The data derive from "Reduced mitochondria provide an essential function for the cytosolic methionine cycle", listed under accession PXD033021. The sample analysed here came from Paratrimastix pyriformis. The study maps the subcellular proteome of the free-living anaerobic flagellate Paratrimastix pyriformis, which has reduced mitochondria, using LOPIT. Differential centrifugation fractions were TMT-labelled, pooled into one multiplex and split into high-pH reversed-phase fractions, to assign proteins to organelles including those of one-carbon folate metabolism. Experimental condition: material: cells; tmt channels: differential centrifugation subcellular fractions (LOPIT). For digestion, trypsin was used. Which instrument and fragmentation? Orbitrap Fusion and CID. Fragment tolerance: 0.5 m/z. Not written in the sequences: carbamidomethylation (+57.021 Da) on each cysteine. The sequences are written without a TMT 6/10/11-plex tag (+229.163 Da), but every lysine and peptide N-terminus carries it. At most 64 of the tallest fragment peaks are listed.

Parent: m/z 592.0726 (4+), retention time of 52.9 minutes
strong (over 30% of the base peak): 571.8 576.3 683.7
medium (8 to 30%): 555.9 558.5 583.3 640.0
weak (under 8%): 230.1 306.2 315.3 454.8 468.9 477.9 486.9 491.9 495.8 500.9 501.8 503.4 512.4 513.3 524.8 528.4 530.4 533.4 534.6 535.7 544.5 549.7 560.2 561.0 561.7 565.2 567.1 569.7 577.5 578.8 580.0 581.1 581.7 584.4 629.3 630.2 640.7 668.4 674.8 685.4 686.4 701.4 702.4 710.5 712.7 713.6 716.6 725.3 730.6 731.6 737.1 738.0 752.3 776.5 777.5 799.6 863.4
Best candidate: LQTGM[Oxidation]SHSYGKPTGTVAR (0.98)
Modifications: oxidation on M5
Formula: C96[13C]8H171N27[15N]2O31S
Calculated mass: 2364.2626 Da
Precursor error: -0.5 ppm
Share of listed intensity explained: 22%
Cleavages seen: 6 of 17
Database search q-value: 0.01
From protein: 60S ribosomal protein L10 (PAPYR_5334, A0ABQ8UHV8)
Species: Paratrimastix pyriformis
Observed mass: 2364.261 Da
Peak assignments: 500.9 = b7^2; 555.9 = b11^3; 558.5 = y9^2; 629.3 = b4; 630.2 = b4 iso1; 640.0 = y10^2; 683.7 = y11^2; 701.4 = y7; 702.4 = y7 iso1; 863.4 = b6